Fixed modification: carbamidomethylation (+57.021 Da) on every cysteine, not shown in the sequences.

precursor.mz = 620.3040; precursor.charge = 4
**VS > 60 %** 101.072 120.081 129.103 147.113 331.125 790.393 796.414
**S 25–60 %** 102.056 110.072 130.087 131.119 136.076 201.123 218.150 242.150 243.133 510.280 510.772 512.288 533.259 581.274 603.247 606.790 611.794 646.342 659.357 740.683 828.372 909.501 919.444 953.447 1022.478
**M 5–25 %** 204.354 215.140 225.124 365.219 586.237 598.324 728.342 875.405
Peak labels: 101.072 (Q immonium); 102.056 (E immonium); 110.072 (H immonium); 120.081 (F immonium); 129.103 (y1-H2O); 130.087 (y1-NH3); 136.076 (Y immonium); 147.113 (y1); 225.124 (b2-NH3); 242.150 (b2); 646.342 (b5-H2O); 953.447 (y7)
Hits:
* LQQFFN(-17.03)HHMFVLEQEEYKK	20%
* LQQ(-17.03)FFNHHMFVLEQEEYKK	10%
Too few site-determining ions to place the modification firmly.
Precursor neutral mass: 2477.187 Da

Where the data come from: The sample comes from Homo sapiens. Sample conditions: run type: pooled QC; method: Q Exactive HF-X, label-free data-dependent acquisition, unfractionated. Proteolysis was carried out with trypsin. Fragmented by HCD.